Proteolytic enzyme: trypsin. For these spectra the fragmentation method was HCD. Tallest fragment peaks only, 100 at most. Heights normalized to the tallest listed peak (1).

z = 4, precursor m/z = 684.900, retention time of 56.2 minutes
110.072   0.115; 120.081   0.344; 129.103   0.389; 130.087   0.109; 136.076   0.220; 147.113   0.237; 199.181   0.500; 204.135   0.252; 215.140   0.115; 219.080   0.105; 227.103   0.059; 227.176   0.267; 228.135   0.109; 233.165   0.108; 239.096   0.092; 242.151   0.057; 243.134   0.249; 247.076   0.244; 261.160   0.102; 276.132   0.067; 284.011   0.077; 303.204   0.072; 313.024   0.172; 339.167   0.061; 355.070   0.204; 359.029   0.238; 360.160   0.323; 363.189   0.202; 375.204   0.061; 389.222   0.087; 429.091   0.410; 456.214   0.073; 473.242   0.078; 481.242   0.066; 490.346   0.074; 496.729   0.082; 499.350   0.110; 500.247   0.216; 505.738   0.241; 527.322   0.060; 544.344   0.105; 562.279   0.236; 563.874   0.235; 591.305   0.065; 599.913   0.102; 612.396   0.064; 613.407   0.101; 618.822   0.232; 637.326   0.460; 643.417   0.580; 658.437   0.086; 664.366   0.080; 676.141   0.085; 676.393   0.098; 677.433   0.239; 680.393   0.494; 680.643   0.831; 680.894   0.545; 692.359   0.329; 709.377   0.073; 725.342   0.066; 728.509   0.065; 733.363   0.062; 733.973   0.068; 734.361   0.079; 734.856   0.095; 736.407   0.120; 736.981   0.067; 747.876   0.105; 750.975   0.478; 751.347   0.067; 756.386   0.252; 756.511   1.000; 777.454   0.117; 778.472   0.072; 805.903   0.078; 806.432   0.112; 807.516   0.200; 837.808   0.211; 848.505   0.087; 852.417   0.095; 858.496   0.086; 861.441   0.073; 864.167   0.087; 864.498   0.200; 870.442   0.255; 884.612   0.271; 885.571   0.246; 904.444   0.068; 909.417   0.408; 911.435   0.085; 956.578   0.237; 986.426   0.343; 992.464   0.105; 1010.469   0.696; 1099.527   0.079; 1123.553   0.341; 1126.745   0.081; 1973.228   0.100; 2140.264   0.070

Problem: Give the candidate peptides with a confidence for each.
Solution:
1) LIFRLLKLEVQFIITGTNHHSEK [0.99]

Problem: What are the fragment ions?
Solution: b6 = 756.51 | precursor-NH3++++ = 680.64 | y9 = 1010.47 | precursor-NH3++++ isotope = 680.89 | a2 = 199.18 | precursor-H2O++++ = 680.39 | b12++ = 750.98 | y8 = 909.42 | y1-H2O = 129.10 | F immonium = 120.08 | y10 = 1123.55 | y12++ = 692.36 | b7 = 884.61 | b2 = 227.18 | y15++ = 870.44 | y13++ = 756.39 | int. LE = 243.13 | y9++ = 505.74 | b11++ = 677.43 | y1 = 147.11 | y10++ = 562.28 | b9++ = 563.87 | y11++ = 618.82 | y4 = 500.25 | y3 = 363.19 | b22+++ isotope = 864.50 | b13++ = 807.52 | y19+++ = 736.41 | H immonium = 110.07 | int. IT = 215.14 | b8++ = 499.35 | y1-NH3 = 130.09 | int. VQ = 228.14 | int. IF-CO = 233.17 | y9-H2O = 992.46 | y13-NH3++ = 747.88 | int. IF = 261.16 | b10++ = 613.41 | int. QFI = 389.22 | b22+++ = 864.17 | y9-H2O++ = 496.73 | b9 = 1126.75 | b8-H2O++ = 490.35 | y15-H2O++ = 861.44 | y6 = 751.35 | int. VQF = 375.20

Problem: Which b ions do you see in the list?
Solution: b2, b6, b7, b8, b9, b10, b11, b12, b13 and b22.